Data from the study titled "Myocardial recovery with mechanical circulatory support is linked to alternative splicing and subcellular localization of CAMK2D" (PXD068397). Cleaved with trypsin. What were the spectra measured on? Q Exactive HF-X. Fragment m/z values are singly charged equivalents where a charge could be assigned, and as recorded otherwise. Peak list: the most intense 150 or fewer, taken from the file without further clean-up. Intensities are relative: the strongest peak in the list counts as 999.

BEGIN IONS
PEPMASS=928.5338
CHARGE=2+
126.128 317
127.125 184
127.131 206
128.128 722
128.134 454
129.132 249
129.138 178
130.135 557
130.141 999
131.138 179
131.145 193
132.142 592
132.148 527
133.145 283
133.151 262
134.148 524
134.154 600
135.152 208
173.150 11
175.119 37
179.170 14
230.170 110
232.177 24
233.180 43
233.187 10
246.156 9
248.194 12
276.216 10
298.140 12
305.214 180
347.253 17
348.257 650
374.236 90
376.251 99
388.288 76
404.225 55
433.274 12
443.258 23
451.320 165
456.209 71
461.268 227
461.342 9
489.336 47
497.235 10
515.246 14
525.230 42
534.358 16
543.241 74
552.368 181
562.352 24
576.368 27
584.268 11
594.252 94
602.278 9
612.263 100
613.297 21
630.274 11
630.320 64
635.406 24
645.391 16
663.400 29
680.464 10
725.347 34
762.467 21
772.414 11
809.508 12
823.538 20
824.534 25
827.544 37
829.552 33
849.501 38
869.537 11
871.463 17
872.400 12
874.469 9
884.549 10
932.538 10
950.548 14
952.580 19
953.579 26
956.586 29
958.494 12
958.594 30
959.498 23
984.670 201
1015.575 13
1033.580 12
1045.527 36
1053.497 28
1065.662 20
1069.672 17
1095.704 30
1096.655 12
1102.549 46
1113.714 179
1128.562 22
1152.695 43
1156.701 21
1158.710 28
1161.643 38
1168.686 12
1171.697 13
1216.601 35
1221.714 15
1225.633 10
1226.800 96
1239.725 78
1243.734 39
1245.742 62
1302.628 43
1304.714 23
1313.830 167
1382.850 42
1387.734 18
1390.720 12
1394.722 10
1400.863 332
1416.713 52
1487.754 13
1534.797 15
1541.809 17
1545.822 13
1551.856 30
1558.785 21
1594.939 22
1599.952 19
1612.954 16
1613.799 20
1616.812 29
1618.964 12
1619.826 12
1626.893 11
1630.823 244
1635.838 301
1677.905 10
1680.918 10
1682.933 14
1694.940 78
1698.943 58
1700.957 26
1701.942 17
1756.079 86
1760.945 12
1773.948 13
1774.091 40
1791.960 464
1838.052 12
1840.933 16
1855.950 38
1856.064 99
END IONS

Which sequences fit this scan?
(tmtpro)-C(triox)SSLEK(tmtpro)TK(tmtpro), very likely

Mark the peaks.
reporter: 126.128
reporter: 127.125
reporter: 127.131
reporter: 128.128
reporter: 128.134
reporter: 129.132
reporter: 129.138
reporter: 130.135
reporter: 130.141
reporter: 131.138
reporter: 131.145
reporter: 132.142
reporter: 132.148
reporter: 133.145
reporter: 133.151
reporter: 134.148
reporter: 134.154
reporter: 135.152
tag ion: 305.214
y1: 451.320
b1: 456.209
a2: 515.246
b2-H2O: 525.230
y2-H2O: 534.358
b2: 543.241
y2: 552.368
a3: 602.278
b3-H2O: 612.263
b3: 630.274
internal EK(tmtpro)T-H2O: 645.391
internal EK(tmtpro)T: 663.400
b4-H2O: 725.347
internal SLEK(tmtpro): 762.467
b5: 872.400
y3: 984.670
y4-H2O: 1095.704
y4: 1113.714
y5: 1226.800
b6: 1304.714
y6: 1313.830
y7-H2O: 1382.850
b7-H2O: 1387.734
y7: 1400.863
prec: 1856.064

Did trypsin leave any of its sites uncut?
Yes, 1; the enzyme did not cut after K6.

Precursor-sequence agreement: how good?
Theoretical m/z = 928.5344, thus error = -0.6 ppm.

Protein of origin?
Myosin-6 (MYH6, P13533), residues 1413 to 1420; number of other genes with the same peptide: 1.